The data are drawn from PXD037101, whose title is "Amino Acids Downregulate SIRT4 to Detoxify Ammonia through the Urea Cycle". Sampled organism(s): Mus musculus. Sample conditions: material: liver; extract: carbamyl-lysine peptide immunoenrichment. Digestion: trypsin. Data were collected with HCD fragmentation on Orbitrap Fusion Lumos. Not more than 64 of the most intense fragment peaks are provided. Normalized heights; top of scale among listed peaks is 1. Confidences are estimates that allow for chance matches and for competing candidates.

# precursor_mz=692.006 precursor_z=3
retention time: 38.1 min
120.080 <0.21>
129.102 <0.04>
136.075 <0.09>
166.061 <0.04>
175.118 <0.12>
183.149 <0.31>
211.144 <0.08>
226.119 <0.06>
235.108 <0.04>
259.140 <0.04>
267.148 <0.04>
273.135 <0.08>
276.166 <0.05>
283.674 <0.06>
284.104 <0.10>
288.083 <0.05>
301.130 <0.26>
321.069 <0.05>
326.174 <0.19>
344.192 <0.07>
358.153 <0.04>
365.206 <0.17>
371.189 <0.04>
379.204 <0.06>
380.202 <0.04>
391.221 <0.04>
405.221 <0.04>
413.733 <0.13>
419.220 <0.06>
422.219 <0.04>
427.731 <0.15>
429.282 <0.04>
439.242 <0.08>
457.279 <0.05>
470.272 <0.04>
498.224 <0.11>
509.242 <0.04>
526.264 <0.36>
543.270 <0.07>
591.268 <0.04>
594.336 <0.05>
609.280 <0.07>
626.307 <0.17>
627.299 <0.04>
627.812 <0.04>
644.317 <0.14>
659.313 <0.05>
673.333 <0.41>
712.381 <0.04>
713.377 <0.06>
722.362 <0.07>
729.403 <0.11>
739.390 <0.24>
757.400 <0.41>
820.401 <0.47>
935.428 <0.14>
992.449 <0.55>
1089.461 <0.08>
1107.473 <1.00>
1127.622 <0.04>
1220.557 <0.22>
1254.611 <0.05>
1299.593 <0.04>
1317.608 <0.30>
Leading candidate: YHGK[Carbamidomethyl]TIPIDGDFFSYTR
Posterior probability: 0.90
Elemental formula: C96H136N24O28
Backbone bonds with an ion: 14 of 16
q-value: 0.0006
Protein match: Aldehyde dehydrogenase, mitochondrial (Aldh2, P47738)
Position in protein: 158-174
Order not shown by the fragments: Y1-H2, S14-Y15
Peak labels: immonium F at 120.080 | immonium Y at 136.075 | y(1) at 175.118 | internal IP-CO at 183.149 | internal IP at 211.144 | internal FS at 235.108 | y(2)-NH3 at 259.140 | a(2) at 273.135 | y(2) at 276.166 | internal DGD at 288.083 | b(2) at 301.130 | internal PID at 326.174 | internal GK[Carbamidomethyl]T at 344.192 | b(3) at 358.153 | b(6)++ at 379.204 | internal HGK[Carbamidomethyl] at 380.202 | b(7)-NH3++ at 419.220 | b(7)++ at 427.731 | internal GK[Carbamidomethyl]TI at 457.279 | internal PIDGD at 498.224 | y(4)-NH3 at 509.242 | y(4) at 526.264 | b(4) at 543.270 | b(5)-H2O at 626.307 | b(11)++ at 627.812 | b(5) at 644.317 | y(11)++ at 659.313 | y(5) at 673.333 | a(6) at 729.403 | b(6)-H2O at 739.390 | b(6) at 757.400 | y(6) at 820.401 | y(7) at 935.428 | y(8) at 992.449 | y(9)-H2O at 1089.461 | y(9) at 1107.473 | y(10) at 1220.557 | b(11) at 1254.611 | y(11)-H2O at 1299.593 | y(11) at 1317.608